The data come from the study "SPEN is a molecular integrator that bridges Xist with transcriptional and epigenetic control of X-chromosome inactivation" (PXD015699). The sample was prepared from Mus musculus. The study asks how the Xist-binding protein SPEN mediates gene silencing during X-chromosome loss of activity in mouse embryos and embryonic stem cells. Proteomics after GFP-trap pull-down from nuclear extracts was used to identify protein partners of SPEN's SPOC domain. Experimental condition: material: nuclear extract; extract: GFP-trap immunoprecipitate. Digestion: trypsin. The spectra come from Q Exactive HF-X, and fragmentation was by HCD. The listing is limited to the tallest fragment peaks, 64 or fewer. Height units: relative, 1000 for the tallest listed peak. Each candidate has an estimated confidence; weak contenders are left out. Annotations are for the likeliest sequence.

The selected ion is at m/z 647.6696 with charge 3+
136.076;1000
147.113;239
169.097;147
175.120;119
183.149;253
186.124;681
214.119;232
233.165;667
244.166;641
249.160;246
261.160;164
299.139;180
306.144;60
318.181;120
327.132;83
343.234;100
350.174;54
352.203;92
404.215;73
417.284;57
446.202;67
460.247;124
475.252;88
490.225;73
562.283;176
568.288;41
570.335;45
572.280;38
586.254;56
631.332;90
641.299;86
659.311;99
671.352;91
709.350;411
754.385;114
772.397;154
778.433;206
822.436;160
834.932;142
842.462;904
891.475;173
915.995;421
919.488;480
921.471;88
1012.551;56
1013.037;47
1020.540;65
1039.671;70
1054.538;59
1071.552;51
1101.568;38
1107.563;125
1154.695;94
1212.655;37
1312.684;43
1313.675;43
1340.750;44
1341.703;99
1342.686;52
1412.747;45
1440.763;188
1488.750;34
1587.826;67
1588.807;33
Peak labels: 136.076 [imm. Y], 147.113 [y1], 186.124 [a2], 214.119 [b2], 306.144 [internal FSA], 350.174 [internal VSY], 404.215 [y3], 446.202 [b4-H2O], 460.247 [y8++], 475.252 [y4], 562.283 [y5], 709.350 [y6], 822.436 [y7], 919.488 [y8], 921.471 [b9], 1020.540 [y9], 1107.563 [y10]
Peptide call: NVSYVSAISTPIFSAQEK, probability 99%
Mods: none
Calculated mass: 1939.9891 Da
Mass error: -1.1 ppm
Share of listed intensity explained: 38%
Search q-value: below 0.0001
From protein: Protein TASOR (Tasor, Q69ZR9)
Precursor neutral mass: 1939.987 Da